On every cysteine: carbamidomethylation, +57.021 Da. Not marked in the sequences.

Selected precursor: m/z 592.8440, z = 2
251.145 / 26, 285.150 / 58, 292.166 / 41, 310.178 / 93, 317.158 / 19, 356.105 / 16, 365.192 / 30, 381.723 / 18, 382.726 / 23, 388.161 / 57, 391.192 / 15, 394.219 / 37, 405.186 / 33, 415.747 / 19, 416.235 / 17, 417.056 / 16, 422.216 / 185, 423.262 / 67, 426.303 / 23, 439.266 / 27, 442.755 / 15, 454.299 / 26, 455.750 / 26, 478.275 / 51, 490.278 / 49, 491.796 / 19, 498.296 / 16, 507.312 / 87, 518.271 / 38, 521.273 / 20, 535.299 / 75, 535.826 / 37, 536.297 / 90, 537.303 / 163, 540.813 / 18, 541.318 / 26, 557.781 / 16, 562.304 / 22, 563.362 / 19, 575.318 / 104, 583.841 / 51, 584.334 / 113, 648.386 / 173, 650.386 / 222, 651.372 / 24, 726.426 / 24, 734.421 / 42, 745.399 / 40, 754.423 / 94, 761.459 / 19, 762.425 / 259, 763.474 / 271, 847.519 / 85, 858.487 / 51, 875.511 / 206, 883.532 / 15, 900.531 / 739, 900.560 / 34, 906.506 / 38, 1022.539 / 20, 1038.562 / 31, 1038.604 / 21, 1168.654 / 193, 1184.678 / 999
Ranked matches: {"NGIHIINLYK": 0.99}
Modifications: none
Chemical formula: C55H89N15O14
Calculated monoisotopic mass: 1183.6713 Da
Precursor error: +1.8 ppm
Matched intensity: 76%
Bonds covered: 9 of 9
Protein: Small ribosomal subunit protein uS2 (rpsB, A5FJG9)
Protein's organism: Flavobacterium johnsoniae
Observed mass: 1183.673 Da
Residues the ladder does not order: none
Identified fragments:
mz,ion
310.18,y2
423.26,y3
537.30,y4
650.39,y5
763.47,y6
900.53,y7
507.31,y8²⁺
535.83,y9²⁺
422.22,b4
535.30,b5
648.39,b6
762.43,b7
381.72,b7²⁺
875.51,b8
1038.56,b9
292.17,y2-H2O
405.19,b4-NH3
518.27,b5-NH3
745.40,b7-NH3
858.49,b8-NH3
394.22,a4
847.52,a8
583.84,p-H2O²⁺
584.33,p-NH3²⁺
1184.68,p
478.28,HIIN internal

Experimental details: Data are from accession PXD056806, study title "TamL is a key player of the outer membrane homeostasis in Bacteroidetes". The sample under study is from Flavobacterium johnsoniae. Conditions of this sample: medium: CYE medium. Proteins were cut into peptides with trypsin. Which instrument? timsTOF Pro.